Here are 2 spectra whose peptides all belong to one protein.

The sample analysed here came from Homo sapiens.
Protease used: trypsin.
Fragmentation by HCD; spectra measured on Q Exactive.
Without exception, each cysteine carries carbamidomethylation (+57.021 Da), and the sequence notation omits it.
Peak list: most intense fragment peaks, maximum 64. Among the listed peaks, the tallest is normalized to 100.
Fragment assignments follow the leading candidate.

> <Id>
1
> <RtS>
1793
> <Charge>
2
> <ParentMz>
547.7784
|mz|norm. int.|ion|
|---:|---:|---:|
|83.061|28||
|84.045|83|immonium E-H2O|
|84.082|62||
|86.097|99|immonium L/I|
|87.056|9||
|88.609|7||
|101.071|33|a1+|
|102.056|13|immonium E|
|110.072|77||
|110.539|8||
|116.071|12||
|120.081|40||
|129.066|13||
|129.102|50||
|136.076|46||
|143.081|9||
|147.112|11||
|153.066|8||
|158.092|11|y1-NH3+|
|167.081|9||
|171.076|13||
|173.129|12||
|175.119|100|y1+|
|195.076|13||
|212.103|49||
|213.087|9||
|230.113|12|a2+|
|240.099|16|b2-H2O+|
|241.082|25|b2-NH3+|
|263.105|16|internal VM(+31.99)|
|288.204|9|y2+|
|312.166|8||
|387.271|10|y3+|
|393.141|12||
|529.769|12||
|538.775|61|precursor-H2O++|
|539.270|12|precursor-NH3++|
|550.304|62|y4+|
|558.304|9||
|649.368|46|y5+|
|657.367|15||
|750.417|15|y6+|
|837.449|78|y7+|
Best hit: QESTVM(+31.99)VLR (highly likely, 90%)

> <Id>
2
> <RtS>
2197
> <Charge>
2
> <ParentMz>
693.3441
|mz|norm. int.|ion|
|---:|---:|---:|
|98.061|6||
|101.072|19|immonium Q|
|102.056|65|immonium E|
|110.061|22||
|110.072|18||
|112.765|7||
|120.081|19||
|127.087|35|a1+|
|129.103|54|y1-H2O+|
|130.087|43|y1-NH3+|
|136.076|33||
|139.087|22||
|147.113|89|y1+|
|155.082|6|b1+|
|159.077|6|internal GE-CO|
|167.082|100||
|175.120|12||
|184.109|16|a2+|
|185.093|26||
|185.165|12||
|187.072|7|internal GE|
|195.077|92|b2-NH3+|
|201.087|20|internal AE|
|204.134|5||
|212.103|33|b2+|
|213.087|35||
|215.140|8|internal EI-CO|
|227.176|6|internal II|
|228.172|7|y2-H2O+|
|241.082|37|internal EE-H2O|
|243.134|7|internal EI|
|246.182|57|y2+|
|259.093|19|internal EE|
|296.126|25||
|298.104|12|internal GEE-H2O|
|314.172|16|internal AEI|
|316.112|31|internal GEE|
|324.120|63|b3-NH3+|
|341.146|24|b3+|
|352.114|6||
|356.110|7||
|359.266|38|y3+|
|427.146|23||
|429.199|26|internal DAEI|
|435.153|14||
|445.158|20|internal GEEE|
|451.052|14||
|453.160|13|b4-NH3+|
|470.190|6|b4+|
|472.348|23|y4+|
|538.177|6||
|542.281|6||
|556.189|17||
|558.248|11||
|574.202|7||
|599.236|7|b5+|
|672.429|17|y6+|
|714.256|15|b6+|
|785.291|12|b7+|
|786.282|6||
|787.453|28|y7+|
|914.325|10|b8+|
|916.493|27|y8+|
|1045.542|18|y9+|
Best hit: (+26.02)-QGEEEDAEIIVK (highly likely, 90%)

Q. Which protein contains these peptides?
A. Poly(U)-binding-splicing factor PUF60 (PUF60, Q9UHX1).

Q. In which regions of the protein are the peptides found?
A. QESTVMVLR (459-467), QGEEEDAEIIVK (503-514).

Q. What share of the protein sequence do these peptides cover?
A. The covered part amounts to 21 of 559 residues (4%).